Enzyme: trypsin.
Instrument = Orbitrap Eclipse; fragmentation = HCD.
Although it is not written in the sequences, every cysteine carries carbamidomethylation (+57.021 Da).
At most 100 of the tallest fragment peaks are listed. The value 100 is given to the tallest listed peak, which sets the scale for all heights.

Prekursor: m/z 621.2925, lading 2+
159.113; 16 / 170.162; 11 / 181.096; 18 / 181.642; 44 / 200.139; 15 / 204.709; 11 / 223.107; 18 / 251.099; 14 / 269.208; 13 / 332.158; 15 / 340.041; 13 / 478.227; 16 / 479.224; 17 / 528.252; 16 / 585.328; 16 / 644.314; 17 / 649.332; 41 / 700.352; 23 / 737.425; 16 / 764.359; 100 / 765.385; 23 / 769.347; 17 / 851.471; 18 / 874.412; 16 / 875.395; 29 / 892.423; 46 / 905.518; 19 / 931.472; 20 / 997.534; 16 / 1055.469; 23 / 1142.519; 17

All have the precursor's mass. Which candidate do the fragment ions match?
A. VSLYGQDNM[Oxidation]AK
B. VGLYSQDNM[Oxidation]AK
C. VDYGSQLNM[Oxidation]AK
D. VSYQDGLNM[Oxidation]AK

Choice D, VSYQDGLNM[Oxidation]AK. How many b and y ions does each candidate match? 4 for A, 2 for B, 2 for C and 8 for D.

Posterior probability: 0.99
Fragment ions: y4 (479.224), y6 (649.332), y7 (764.359), y8 (892.423), y9 (1055.469), y9++ (528.252), y10 (1142.519), b4 (478.227), y2-H2O (200.139), y8-H2O (874.412), y8-NH3 (875.395), b3-H2O (332.158), a2 (159.113)